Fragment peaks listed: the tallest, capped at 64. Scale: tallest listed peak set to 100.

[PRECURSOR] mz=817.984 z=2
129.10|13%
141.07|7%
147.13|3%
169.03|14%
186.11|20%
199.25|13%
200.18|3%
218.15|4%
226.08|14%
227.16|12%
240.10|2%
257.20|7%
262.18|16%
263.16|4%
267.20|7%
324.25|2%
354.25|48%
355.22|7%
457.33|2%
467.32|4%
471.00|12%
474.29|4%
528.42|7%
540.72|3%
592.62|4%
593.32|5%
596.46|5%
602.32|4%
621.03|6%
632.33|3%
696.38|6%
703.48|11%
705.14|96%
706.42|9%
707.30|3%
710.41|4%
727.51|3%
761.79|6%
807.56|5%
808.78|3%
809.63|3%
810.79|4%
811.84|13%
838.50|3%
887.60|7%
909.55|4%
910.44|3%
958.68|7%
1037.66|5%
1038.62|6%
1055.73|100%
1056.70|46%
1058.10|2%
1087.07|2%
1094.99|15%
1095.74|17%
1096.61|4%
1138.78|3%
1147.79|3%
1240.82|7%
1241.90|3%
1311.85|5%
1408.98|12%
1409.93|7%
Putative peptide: LLPAGKPAALTQQQAK - 0.99
Elemental formula: C73H127N21O21
Theoretical neutral mass: 1633.9515 Da
Share of listed intensity explained: 57%
Bonds covered: 12 of 15
Taxon: Toxoplasma gondii
Measured neutral mass: 1633.953 Da
Interpreted peaks:
129.10|13% <y1-H2O>
141.07|7% <unknown>
147.13|3% <y1>
169.03|14% <unknown>
186.11|20% <unknown>
199.25|13% <a2>
200.18|3% <unknown>
218.15|4% <y2>
226.08|14% <unknown>
227.16|12% <unknown>
240.10|2% <unknown>
257.20|7% <unknown>
262.18|16% <unknown>
263.16|4% <unknown>
267.20|7% <unknown>
324.25|2% <b3>
354.25|48% <unknown>
355.22|7% <unknown>
457.33|2% <y4-NH3>
467.32|4% <unknown>
471.00|12% <y9-H2O 2+>
474.29|4% <y4>
528.42|7% <y10 2+>
540.72|3% <unknown>
592.62|4% <y11 2+>
593.32|5% <unknown>
596.46|5% <unknown>
602.32|4% <y5>
621.03|6% <y12 2+>
632.33|3% <unknown>
696.38|6% <unknown>
703.48|11% <y6>
705.14|96% <y14 2+>
706.42|9% <unknown>
707.30|3% <unknown>
710.41|4% <unknown>
727.51|3% <unknown>
761.79|6% <unknown>
807.56|5% <unknown>
808.78|3% <unknown>
809.63|3% <unknown>
810.79|4% <unknown>
811.84|13% <unknown>
838.50|3% <unknown>
887.60|7% <y8>
909.55|4% <unknown>
910.44|3% <unknown>
958.68|7% <y9>
1037.66|5% <y10-H2O>
1038.62|6% <y10-NH3>
1055.73|100% <y10>
1056.70|46% <y10 isotope>
1058.10|2% <unknown>
1087.07|2% <unknown>
1094.99|15% <unknown>
1095.74|17% <unknown>
1096.61|4% <unknown>
1138.78|3% <unknown>
1147.79|3% <unknown>
1240.82|7% <y12>
1241.90|3% <y12 isotope>
1311.85|5% <y13>
1408.98|12% <y14>
1409.93|7% <y14 isotope>

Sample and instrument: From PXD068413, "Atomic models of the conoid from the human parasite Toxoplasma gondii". The specimen is from Toxoplasma gondii. The digesting enzyme was trypsin. Instrument of acquisition: Orbitrap Eclipse. Fragments were measured at unit resolution, so match them within 0.5 m/z.